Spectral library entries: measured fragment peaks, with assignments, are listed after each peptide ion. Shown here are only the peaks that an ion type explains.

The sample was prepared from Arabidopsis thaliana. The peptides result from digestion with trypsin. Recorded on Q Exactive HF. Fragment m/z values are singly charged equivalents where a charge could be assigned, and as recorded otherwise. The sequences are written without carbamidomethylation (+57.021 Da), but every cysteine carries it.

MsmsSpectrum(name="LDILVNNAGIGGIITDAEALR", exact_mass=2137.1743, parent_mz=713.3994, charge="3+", msms={775.394: (999, "y7"), 888.479: (776, "y8"), 674.349: (417, "y6"), 1115.605: (336, "y11"), 559.320: (316, "y5"), 342.203: (195, "b3"), 1137.622: (115, "b12"), 893.474: (112, "b9-17"), 1058.574: (107, "y10"), 455.286: (84, "b4"), 175.119: (83, "y1"), 488.283: (80, "y4"), 910.504: (76, "b9"), 228.134: (74, "internal-GIG"), 1001.555: (74, "y9"), 554.357: (72, "b5"), 229.117: (67, "b2"), 1120.602: (62, "b12-17"), 359.239: (60, "y3"), 441.269: (59, "internal-DILV"), 1285.702: (56, "y13"), 199.181: (51, "internal-IL-28"), 215.139: (46, "internal-IT"), 288.203: (41, "y2"), 1023.573: (40, "b10"), 171.112: (38, "internal-GI"), 1080.596: (30, "b11"), 357.150: (24, "internal-NNAG"), 444.741: (22, "y8^2"), 1006.547: (22, "b10-17"), 201.123: (21, "a2"), 187.144: (21, "internal-IT-28"), 853.473: (20, "b8"), 227.177: (19, "internal-IL"), 314.207: (19, "a3"), 526.359: (19, "a5"), 435.736: (18, "y8-18^2"), 229.094: (18, "internal-NN"), 243.108: (18, "internal-NAG"), 427.294: (17, "a4"), 782.430: (17, "b7"), 1250.708: (16, "b13")})
Posterior probability: 99%

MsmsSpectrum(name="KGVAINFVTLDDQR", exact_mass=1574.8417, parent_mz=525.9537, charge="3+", msms={747.363: (999, "y6"), 120.081: (587, "imm(F)"), 730.427: (554, "b7"), 303.178: (520, "y2"), 583.356: (420, "b6"), 533.231: (368, "y4"), 646.315: (238, "y5"), 418.204: (138, "y3"), 187.144: (129, "internal-TL-28"), 469.314: (109, "b5"), 566.330: (106, "b6-17"), 175.119: (89, "y1"), 846.432: (78, "y7"), 171.113: (69, "internal-VA"), 356.229: (66, "b4"), 829.500: (65, "b8"), 713.401: (63, "b7-17"), 173.129: (61, "internal-VT-28"), 201.123: (58, "internal-VT"), 930.539: (54, "b9"), 215.139: (44, "internal-TL"), 912.522: (44, "b9-18"), 286.150: (44, "y2-17"), 226.155: (37, "b5-18^2"), 702.427: (34, "a7"), 228.133: (31, "internal-IN"), 229.117: (30, "internal-LD"), 143.118: (27, "internal-VA-28"), 365.715: (23, "b7^2"), 441.316: (23, "a5"), 323.660: (13, "y5^2")})
Posterior probability: 99%